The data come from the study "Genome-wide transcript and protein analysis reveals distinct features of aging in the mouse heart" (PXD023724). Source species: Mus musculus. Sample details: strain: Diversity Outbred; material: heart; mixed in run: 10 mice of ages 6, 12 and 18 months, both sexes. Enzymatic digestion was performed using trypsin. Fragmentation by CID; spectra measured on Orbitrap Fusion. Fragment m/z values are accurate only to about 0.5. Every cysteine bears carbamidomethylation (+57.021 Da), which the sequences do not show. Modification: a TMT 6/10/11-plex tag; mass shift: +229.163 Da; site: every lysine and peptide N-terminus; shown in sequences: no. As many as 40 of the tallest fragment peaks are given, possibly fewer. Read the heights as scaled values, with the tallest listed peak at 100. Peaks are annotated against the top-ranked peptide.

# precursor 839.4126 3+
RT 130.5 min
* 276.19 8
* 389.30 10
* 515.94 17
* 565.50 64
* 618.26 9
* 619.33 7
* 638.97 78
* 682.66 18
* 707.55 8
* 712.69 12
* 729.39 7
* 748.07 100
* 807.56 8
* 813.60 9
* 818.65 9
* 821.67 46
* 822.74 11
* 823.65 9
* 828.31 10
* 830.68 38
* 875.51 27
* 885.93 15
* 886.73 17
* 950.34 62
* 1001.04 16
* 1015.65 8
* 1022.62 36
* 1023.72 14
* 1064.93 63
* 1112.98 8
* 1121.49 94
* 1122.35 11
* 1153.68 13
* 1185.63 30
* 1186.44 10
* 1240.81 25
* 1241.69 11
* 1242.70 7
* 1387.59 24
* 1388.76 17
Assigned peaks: 748.07 = b12 2+; 1121.49 = b18 2+; 638.97 = b10 2+; 565.50 = b9 2+; 1064.93 = b17 2+; 950.34 = b15 2+; 821.67 = b13 2+; 1022.62 = y8; 875.51 = y7; 1240.81 = y10; 1387.59 = y11; 682.66 = b11 2+; 515.94 = b8 2+; 1388.76 = y11 13C; 885.93 = b14 2+; 1023.72 = y8 13C; 1153.68 = y9; 1241.69 = y10 13C; 389.30 = y3; 276.19 = y2; 729.39 = y6-NH3
Putative peptide: RIEGGSSNVFSMFEQTQIQE [99%]
PTMs: only the fixed ones; Chemical formula: C105[13C]4H171N28[15N]O37S; Calculated monoisotopic mass: 2515.2216 Da; Precursor error: -2.2 ppm; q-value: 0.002; Specificity: one end was not made by the enzyme; Residues whose order the peaks leave open: R1-N8, T16-Q17, Q19-E20